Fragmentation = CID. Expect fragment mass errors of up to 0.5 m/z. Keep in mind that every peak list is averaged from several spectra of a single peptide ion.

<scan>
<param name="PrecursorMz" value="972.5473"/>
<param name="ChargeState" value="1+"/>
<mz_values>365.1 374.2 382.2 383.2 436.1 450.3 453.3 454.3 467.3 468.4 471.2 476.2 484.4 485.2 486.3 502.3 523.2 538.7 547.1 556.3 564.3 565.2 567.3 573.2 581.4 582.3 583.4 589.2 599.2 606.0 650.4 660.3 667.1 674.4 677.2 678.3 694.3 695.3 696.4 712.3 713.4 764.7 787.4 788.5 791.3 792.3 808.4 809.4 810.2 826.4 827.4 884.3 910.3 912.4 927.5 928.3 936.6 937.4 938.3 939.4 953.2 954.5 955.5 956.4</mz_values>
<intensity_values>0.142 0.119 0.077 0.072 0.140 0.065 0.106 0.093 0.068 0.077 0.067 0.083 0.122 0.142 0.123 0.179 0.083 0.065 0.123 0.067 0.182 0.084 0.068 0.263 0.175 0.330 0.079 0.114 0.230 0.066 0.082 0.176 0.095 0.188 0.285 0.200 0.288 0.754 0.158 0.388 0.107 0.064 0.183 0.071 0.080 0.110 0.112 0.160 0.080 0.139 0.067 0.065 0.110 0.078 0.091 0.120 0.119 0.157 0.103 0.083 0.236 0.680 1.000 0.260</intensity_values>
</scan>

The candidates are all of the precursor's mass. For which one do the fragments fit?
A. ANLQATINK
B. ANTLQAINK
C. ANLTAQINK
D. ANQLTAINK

Best fit: C
Looking at matched b and y ions, we get 6 for A, 6 for B, 9 for C and 5 for D.

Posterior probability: 99%
What each peak is: y(3) at 374.2; b(4)-H2O at 382.2; b(5)-H2O at 453.3; y(4) at 502.3; y(5) at 573.2; b(6)-NH3 at 582.3; b(6)-NH3 13C at 583.4; b(6) at 599.2; y(6) at 674.4; b(7)-H2O at 694.3; b(7)-NH3 at 695.3; b(7)-NH3 13C at 696.4; b(7) at 712.3; b(7) 13C at 713.4; y(7) at 787.4; y(7) 13C at 788.5; b(8)-H2O at 808.4; b(8) at 826.4; b(8) 13C at 827.4; prec-H2O at 954.5; prec-NH3 at 955.5